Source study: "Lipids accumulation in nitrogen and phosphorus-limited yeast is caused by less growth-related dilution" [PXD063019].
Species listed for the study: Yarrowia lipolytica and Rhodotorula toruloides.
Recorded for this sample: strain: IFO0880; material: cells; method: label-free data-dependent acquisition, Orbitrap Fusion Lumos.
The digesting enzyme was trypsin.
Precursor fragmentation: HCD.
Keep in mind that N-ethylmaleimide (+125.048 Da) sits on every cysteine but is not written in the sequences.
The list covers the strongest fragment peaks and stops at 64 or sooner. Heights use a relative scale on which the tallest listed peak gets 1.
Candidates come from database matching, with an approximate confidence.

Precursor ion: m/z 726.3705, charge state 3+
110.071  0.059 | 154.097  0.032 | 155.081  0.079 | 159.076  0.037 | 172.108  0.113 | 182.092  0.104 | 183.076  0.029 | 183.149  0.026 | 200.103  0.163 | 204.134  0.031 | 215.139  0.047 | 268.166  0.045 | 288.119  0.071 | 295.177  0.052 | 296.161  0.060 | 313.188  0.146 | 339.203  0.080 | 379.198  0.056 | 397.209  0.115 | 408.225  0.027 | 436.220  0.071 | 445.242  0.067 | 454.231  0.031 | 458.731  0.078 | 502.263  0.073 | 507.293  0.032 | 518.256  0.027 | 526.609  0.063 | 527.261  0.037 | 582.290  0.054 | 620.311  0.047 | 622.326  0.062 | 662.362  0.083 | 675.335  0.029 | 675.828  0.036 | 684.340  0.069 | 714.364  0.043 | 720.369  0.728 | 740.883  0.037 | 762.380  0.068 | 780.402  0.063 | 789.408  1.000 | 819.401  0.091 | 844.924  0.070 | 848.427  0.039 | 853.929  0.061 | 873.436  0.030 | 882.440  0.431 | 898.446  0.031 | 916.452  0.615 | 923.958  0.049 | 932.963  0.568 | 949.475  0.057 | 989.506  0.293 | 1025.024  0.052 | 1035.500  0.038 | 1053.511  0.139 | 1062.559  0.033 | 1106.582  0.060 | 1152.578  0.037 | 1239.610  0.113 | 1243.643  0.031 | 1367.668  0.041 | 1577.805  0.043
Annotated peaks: 789.41 is y16^2+ | 720.37 is prec-H2O^3+ | 916.45 is y10 | 932.96 is y19^2+ | 882.44 is y18^2+ | 989.51 is y20^2+ | 200.10 is b2 | 313.19 is b3 | 1053.51 is y11 | 397.21 is b4-NH3 | 1239.61 is y13 | 172.11 is a2 | 182.09 is b2-H2O | 819.40 is y9 | 662.36 is int PLQSVH | 339.20 is int PLQ | 155.08 is int PG | 458.73 is y10^2+ | 502.26 is y6 | 288.12 is int TGE | 844.92 is y17-H2O^2+ | 684.34 is y14^2+ | 762.38 is y8 | 445.24 is y5 | 780.40 is y16-H2O^2+ | 622.33 is b12-H2O^2+ | 853.93 is y17^2+ | 1106.58 is b11-H2O | 296.16 is b3-NH3 | 110.07 is immonium H | 582.29 is b6-H2O | 295.18 is b3-H2O | 1025.02 is y21^2+ | 923.96 is y19-H2O^2+ | 620.31 is y13^2+ | 215.14 is int IT | 1577.81 is y16 | 1367.67 is y14 | 1035.50 is y11-H2O | 740.88 is y15^2+ | 159.08 is int TG | 1152.58 is y12 | 527.26 is y11^2+ | 675.83 is y14-NH3^2+ | 1243.64 is b12-H2O | 898.45 is y10-H2O | 204.13 is y2 | 454.23 is b5-NH3 | 873.44 is y18-H2O^2+ | 183.08 is b2-NH3 | 675.34 is y14-H2O^2+ | 518.26 is y11-H2O^2+
Peptide call: QAITGEPLQSVHPGPYGPGSGK, confident
Modified residues: none
Molecular formula: C96H149N27O31
Calculated mass: 2176.0913 Da
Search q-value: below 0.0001
Observed mass: 2176.090 Da
Order not shown by the fragments: P15-Y16, P18-S20, G21-K22